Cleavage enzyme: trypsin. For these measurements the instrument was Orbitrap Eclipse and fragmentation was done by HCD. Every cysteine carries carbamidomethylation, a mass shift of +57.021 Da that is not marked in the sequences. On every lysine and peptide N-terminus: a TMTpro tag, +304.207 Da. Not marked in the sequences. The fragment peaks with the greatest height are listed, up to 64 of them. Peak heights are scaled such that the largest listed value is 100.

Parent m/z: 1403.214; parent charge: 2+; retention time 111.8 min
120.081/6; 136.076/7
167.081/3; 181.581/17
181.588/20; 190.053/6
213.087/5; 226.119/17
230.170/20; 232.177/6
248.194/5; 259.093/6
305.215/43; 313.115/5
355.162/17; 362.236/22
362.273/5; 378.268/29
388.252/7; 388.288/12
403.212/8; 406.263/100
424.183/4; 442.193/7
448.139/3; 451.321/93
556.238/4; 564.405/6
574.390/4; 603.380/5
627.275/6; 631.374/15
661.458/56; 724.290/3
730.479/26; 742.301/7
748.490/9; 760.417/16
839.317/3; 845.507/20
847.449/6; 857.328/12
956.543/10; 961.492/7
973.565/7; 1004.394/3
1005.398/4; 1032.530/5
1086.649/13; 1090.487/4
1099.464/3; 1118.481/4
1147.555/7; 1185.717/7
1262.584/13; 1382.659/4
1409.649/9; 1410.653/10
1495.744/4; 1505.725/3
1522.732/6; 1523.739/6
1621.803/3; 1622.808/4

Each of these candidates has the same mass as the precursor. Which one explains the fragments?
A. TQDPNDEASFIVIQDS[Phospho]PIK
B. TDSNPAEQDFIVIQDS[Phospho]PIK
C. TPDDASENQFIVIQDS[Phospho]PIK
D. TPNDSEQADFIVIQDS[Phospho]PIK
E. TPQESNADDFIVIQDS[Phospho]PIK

Option E, TPQESNADDFIVIQDS[Phospho]PIK.

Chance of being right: 0.99
Marked peaks:
imm. F	120.08
internal-PQ	226.12
tag ion	305.22
internal-PQE	355.16
a1	378.27
b1	406.26
internal-PQES	442.19
y1	451.32
internal-PQESN	556.24
y2	564.41
a3	603.38
internal-PQESNA	627.28
b3	631.37
y3	661.46
y4-H3PO4	730.48
b4	760.42
y5-H3PO4	845.51
b5	847.45
b6	961.49
y6-H3PO4	973.57
b7	1032.53
y7-H3PO4	1086.65
b8	1147.56
y8-H3PO4	1185.72
b9	1262.58
b10	1409.65
b10 isotope	1410.65
b11	1522.73
b11 isotope	1523.74
b12	1621.80
b12 isotope	1622.81